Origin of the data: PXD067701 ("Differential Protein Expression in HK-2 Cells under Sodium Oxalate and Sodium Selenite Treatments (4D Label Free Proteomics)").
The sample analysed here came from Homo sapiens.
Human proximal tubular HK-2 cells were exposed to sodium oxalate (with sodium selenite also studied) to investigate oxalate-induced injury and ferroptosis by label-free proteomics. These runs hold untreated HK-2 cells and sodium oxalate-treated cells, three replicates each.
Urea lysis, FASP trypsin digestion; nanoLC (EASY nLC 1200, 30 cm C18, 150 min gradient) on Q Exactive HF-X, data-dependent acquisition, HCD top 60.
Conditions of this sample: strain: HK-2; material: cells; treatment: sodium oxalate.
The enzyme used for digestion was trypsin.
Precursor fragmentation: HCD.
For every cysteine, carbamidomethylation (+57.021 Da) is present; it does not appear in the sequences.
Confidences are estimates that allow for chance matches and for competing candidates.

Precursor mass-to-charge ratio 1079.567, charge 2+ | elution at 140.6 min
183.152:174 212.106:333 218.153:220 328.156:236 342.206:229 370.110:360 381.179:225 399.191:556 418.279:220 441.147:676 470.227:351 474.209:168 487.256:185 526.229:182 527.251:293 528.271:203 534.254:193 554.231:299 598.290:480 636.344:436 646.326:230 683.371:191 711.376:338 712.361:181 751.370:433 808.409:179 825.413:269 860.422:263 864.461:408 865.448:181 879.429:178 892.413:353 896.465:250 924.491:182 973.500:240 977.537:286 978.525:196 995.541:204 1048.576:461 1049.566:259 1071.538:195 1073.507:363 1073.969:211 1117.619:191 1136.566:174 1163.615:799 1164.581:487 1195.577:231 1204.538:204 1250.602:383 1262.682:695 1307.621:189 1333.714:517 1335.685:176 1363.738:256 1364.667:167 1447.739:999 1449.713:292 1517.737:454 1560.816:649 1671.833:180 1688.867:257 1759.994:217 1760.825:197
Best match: GLEGPLDLINYIDVAQQDGK
Est. probability: 90%
Other candidates: none close
Modifications: none; Elemental formula: C95H152N24O33; Intensity explained: 7%; Cleavages seen: 5 of 19; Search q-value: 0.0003; Organism: Homo sapiens; Precursor neutral mass: 2157.119 Da; Residues whose order the peaks leave open: G1-I9, D13-V14, A15-K20
Assignments: y11 at 1250.60; y8 at 860.42; y9 at 973.50; y6 at 646.33; y10 at 1136.57